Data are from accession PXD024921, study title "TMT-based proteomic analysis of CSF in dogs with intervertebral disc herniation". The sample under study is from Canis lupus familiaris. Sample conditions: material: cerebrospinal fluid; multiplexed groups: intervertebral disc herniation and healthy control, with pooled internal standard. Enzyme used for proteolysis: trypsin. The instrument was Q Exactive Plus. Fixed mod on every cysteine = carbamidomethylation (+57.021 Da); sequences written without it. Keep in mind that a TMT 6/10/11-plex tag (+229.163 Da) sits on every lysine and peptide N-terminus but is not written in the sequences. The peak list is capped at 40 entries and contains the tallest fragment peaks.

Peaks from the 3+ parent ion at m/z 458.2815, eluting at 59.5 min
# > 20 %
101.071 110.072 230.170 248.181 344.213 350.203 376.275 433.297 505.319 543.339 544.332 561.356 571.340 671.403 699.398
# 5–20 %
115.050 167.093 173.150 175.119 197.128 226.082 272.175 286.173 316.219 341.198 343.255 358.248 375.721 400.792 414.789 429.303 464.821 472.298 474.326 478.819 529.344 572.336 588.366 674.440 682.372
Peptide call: NLNQLQGK
Match confidence: 99%
Chemical formula: C54[13C]8H107N15[15N]2O17; Theoretical neutral mass: 1371.8240 Da; Error: -1.0 ppm; Intensity explained: 68%; Backbone bonds with an ion: 6 of 7; Precursor neutral mass: 1371.823 Da; Residues the ladder does not order: L2-N3
Peak labels:
101.07,immonium Q
230.17,tag ion
316.22,a1
344.21,b1
376.28,y1
429.30,a2
433.30,y2
543.34,a3
544.33,y3-NH3
561.36,y3
571.34,b3
671.40,a4
674.44,y4
682.37,b4-NH3
699.40,b4